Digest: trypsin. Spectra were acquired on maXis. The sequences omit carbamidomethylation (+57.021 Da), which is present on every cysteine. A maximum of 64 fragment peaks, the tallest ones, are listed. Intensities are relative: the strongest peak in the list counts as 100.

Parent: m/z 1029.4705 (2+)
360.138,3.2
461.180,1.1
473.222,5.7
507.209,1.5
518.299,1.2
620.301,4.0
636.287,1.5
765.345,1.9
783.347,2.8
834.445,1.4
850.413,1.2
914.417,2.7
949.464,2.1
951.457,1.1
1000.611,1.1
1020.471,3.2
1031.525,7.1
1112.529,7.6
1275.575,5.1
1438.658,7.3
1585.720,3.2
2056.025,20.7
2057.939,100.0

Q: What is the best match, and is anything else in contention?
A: TEEIFYYYDTNTGKEGK
How sure: very high

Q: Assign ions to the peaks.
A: 2057.94: precursor | 1112.53: y10 | 1438.66: y12 | 473.22: b4 | 1275.58: y11 | 620.30: b5 | 1020.47: precursor-H2O++ | 1585.72: y13 | 360.14: b3 | 783.35: b6 | 914.42: y15++ | 949.46: y9 | 765.35: b6-H2O | 834.45: y8 | 518.30: y5